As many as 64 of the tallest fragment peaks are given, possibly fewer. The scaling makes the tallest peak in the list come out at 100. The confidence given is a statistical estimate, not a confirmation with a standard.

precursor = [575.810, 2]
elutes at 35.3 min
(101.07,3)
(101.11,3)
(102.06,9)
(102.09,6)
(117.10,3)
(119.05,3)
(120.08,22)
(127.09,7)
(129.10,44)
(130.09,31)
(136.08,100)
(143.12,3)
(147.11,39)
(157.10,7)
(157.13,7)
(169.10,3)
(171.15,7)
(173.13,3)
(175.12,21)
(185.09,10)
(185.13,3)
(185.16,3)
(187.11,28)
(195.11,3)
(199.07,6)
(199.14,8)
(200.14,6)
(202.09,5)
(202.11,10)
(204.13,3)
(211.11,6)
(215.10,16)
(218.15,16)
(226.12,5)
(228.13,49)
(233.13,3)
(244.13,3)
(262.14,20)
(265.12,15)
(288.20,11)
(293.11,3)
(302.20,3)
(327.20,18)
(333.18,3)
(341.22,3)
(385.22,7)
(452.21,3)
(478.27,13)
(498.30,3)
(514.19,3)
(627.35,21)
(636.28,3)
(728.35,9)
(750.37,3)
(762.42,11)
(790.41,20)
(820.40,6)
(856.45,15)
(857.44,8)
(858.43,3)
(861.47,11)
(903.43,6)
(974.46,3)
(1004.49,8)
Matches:
- RLDLEYVDK [99%]
PTMs: none | Bonds covered: 6 of 8 | Protein match: Lon protease homolog, mitochondrial (PHATRDRAFT_18202, B7FSL4)
Fragment assignments: 147.11 -> y1; 262.14 -> y2; 385.22 -> b3; 498.30 -> b4; 627.35 -> b5; 790.41 -> b6; 1004.49 -> b8; 129.10 -> y1-H2O; 130.09 -> y1-NH3; 244.13 -> y2-H2O; 636.28 -> y5-NH3; 101.11 -> imm K; 102.06 -> imm E; 136.08 -> imm Y

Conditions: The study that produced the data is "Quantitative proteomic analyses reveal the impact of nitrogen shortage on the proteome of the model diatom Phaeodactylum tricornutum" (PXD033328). The sample originates from Phaeodactylum tricornutum. Experimental condition: strain: Pt1 CCMP2561; material: cells; time: 7 days. Proteins were digested with trypsin. How were the spectra acquired? On Q Exactive HF, using HCD.